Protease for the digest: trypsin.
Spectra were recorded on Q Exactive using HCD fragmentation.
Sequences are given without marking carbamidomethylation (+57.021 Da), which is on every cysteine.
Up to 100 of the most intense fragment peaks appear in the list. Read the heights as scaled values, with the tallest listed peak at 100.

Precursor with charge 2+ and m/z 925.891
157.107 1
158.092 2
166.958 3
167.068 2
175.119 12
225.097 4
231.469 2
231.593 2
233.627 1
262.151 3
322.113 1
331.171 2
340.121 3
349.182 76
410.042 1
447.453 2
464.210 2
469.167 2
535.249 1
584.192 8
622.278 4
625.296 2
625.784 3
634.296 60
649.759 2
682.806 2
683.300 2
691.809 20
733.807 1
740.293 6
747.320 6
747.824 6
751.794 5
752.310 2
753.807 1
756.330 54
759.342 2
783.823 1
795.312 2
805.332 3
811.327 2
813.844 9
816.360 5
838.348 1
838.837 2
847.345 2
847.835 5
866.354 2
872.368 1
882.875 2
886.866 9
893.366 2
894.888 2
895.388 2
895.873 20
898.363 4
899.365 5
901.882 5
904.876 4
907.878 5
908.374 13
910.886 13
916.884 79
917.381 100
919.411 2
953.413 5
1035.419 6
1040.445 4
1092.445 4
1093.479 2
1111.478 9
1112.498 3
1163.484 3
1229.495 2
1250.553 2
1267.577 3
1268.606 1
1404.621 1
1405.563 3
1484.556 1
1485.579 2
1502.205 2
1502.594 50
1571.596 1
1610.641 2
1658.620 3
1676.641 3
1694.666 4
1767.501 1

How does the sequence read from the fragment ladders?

Since the precursor at m/z 925.891 has charge 2+, its neutral mass is 1849.767 Da.

Reading from the C-terminal end, the y series starts at water plus a proton (19.018):
y1 175.119: +156.101 = R
y2 262.151: +87.032 = S
y3 349.182: +87.031 = S
y4 464.210: +115.028 = D
y5 535.249: +71.039 = A
y6 622.278: +87.029 = S
y7 759.342: +137.064 = H
y8 816.360: +57.018 = G
y9 953.413: +137.053 = H
y10 1040.445: +87.032 = S
y11 1111.478: +71.033 = A
y12 1267.577: +156.099 = R
From the last y ion to the intact peptide (MH+): 583.20 = residues left unassigned

b series, N-terminal end first, starting from the mass of a proton (1.007):
b2 225.097: +224.090 = a gap that fits H + S (order open)
b3 340.121: +115.024 = D
b4 469.167: +129.046 = E
b5 584.192: +115.025 = D
b6 740.293: +156.101 = R
b7 811.327: +71.034 = A
b8 898.363: +87.036 = S
b9 1035.419: +137.056 = H
b10 1092.445: +57.026 = G
b11 1229.495: +137.050 = H
b 1502.594: +273.099 = a gap that fits C(+57.02) + L/I, or S + W (order open)
b 1676.641: +174.047 = perhaps S + S
(MH+ - H2O) less the final b ion: 156.12 = R

These steps get as far as [224.090]DEDRASHGHSADSSR, leaving the gaps open.

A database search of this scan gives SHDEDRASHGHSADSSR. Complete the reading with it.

Gap 224.090 -> SH (224.091)
Whole peptide: calculated 1849.769 Da, measured 1849.767.

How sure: confident, 99%
Fragment matches:
917.381: precursor-NH3²⁺
916.884: precursor-H2O²⁺
349.182: y3
634.296: y12²⁺
756.330: y14²⁺
1502.594: b14
691.809: y13²⁺
175.119: y1
813.844: y15²⁺
1111.478: y11
584.192: b5
747.824: y14-NH3²⁺
747.320: y14-H2O²⁺
740.293: b6
1035.419: b9
816.360: y8
953.413: y9
751.794: b14²⁺
899.365: b8+i
622.278: y6
898.363: b8
1040.445: y10
225.097: b2
1092.445: b10
805.332: y15-NH3²⁺
1267.577: y12
262.151: y2
1676.641: b16
625.784: y12-NH3²⁺
340.121: b3
795.312: b15²⁺
331.171: y3-H2O
1250.553: y12-NH3
759.342: y7
1229.495: b11
1485.579: b14-NH3
464.210: y4
811.327: b7
838.837: b16²⁺
683.300: y13-NH3²⁺
158.092: y1-NH3
682.806: y13-H2O²⁺
469.167: b4
1093.479: y11-H2O
625.296: y12-H2O²⁺
649.759: b12-H2O²⁺
1571.596: b15-H2O
535.249: y5
157.107: y1-H2O
322.113: b3-H2O